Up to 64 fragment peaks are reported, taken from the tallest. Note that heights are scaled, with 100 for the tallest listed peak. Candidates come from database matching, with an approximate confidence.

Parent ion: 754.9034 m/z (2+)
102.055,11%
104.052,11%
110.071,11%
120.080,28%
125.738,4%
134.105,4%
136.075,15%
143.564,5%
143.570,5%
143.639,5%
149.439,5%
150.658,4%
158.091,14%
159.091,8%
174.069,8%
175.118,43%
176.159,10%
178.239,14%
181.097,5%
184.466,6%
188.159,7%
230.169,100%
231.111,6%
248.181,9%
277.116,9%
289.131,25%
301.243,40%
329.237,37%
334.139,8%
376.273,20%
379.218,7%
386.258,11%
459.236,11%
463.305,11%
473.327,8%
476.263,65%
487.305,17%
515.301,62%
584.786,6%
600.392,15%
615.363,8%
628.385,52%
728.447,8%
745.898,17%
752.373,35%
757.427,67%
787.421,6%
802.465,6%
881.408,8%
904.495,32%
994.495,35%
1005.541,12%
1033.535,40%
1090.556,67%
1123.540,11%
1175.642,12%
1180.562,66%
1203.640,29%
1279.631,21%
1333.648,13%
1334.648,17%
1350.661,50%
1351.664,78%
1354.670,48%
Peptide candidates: {"[+229.1629]-VGEIEFEGLMR": 0.99}
Modified residues: a TMT 6/10/11-plex tag on the N-terminus; Chemical formula: C64[13C]4H110N15[15N]O20S; Calculated monoisotopic mass: 1507.7908 Da; Backbone bonds with an ion: 10 of 10; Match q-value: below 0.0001; Order taken from the database: none
Fragment ions:
102.055,11% <imm E>
104.052,11% <imm M>
110.071,11% <?>
120.080,28% <imm F>
125.738,4% <?>
134.105,4% <?>
136.075,15% <?>
143.564,5% <?>
143.570,5% <?>
143.639,5% <?>
149.439,5% <?>
150.658,4% <?>
158.091,14% <y1-NH3>
159.091,8% <?>
174.069,8% <?>
175.118,43% <y1>
176.159,10% <?>
178.239,14% <?>
181.097,5% <?>
184.466,6% <?>
188.159,7% <?>
230.169,100% <whole tag>
231.111,6% <?>
248.181,9% <?>
277.116,9% <int EF>
289.131,25% <y2-NH3>
301.243,40% <a1>
329.237,37% <b1>
334.139,8% <int FEG>
376.273,20% <?>
379.218,7% <?>
386.258,11% <b2>
459.236,11% <y4-NH3>
463.305,11% <?>
473.327,8% <?>
476.263,65% <y4>
487.305,17% <a3>
515.301,62% <b3>
584.786,6% <?>
600.392,15% <a4>
615.363,8% <?>
628.385,52% <b4>
728.447,8% <?>
745.898,17% <precursor-H2O 2+>
752.373,35% <y6>
757.427,67% <b5>
787.421,6% <?>
802.465,6% <?>
881.408,8% <y7>
904.495,32% <b6>
994.495,35% <y8>
1005.541,12% <a7>
1033.535,40% <b7>
1090.556,67% <b8>
1123.540,11% <y9>
1175.642,12% <a9>
1180.562,66% <y10>
1203.640,29% <b9>
1279.631,21% <?>
1333.648,13% <?>
1334.648,17% <?>
1350.661,50% <?>
1351.664,78% <?>
1354.670,48% <?>

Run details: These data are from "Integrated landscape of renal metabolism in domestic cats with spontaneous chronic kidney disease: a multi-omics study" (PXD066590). The sample derives from Felis catus. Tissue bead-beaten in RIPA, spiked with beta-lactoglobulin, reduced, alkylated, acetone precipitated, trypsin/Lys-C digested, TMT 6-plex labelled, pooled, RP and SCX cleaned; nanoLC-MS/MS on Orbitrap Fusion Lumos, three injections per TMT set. The sample: material: kidney cortex. Digestion protease: trypsin. Tandem mass spectra were obtained on Orbitrap Fusion Lumos.